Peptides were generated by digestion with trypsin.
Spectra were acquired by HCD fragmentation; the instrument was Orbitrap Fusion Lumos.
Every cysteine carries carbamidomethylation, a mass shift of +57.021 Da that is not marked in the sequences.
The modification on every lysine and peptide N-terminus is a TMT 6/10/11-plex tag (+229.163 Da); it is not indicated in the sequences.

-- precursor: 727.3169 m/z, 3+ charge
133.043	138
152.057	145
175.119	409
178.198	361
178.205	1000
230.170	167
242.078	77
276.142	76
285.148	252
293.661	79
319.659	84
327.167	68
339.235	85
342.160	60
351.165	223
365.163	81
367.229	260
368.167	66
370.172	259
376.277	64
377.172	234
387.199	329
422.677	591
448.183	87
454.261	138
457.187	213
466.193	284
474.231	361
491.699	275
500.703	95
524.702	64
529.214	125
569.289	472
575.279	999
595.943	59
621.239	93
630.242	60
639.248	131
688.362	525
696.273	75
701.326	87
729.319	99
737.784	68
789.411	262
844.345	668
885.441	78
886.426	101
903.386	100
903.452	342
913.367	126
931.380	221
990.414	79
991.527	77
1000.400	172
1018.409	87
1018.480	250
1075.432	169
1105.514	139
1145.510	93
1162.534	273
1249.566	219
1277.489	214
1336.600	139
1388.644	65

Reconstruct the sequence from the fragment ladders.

Neutral mass 2178.929 Da (precursor m/z 727.3169, 3+).

Beginning at water plus a proton (19.018), read the y ions from the C-terminus:
y1 175.119: +156.101 = R
y3 387.199: +212.080 = a gap that could be D + P
y4 474.231: +87.032 = S
y5 575.279: +101.048 = T
y6 688.362: +113.083 = L/I
y7 789.411: +101.049 = T
y8 903.452: +114.041 = N
y9 1018.480: +115.028 = D
y10 1105.514: +87.034 = S
y11 1162.534: +57.020 = G
y12 1249.566: +87.032 = S
y13 1336.600: +87.034 = S
Subtract the last y ion from the whole peptide (MH+): 843.34 = a gap of unknown composition

Here is the b series, read from the N-terminus and starting from a proton (1.007):
b1 367.229: +366.222 = H with the terminal +229.16
b2 454.261: +87.032 = S
b3 569.289: +115.028 = D
b4 729.319: +160.030 = C(+57.02)
b5 844.345: +115.026 = D
b6 931.380: +87.035 = S
b7 1018.409: +87.029 = S
b8 1075.432: +57.023 = G
b10 1277.489: +202.057 = a gap that could be D + S

From these steps alone: HSDCDSSGSDNTLTS(212.080 Da)R. L is written for L/I.

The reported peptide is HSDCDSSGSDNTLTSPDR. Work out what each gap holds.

Gap 212.080 -> PD (212.080)
Peptide mass: 2178.929 Da (calculated).

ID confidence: confident, 99%
Explained peaks: y1 = 175.119 | y3 = 387.199 | y4 = 474.231 | y5 = 575.279 | y6 = 688.362 | y7 = 789.411 | y8 = 903.452 | y9 = 1018.480 | y10 = 1105.514 | y11 = 1162.534 | y12 = 1249.566 | y13 = 1336.600 | b1 = 367.229 | b2 = 454.261 | b3 = 569.289 | b3^2 = 285.148 | b4 = 729.319 | b4^2 = 365.163 | b5 = 844.345 | b5^2 = 422.677 | b6 = 931.380 | b6^2 = 466.193 | b7 = 1018.409 | b8 = 1075.432 | b10 = 1277.489 | b10^2 = 639.248 | b11^2 = 696.273 | y3-NH3 = 370.172 | y8-H2O = 885.441 | y8-NH3 = 886.426 | y11-NH3 = 1145.510 | b3-H2O^2 = 276.142 | b6-H2O = 913.367 | b6-H2O^2 = 457.187 | b7-H2O = 1000.400 | b7-H2O^2 = 500.703 | b8-H2O^2 = 529.214 | b10-H2O^2 = 630.242 | b12-H2O^2 = 737.784 | a1 = 339.235 | a4 = 701.326 | a6 = 903.386 | a7 = 990.414 | imm C(cam) = 133.043 | cleaved tag = 230.170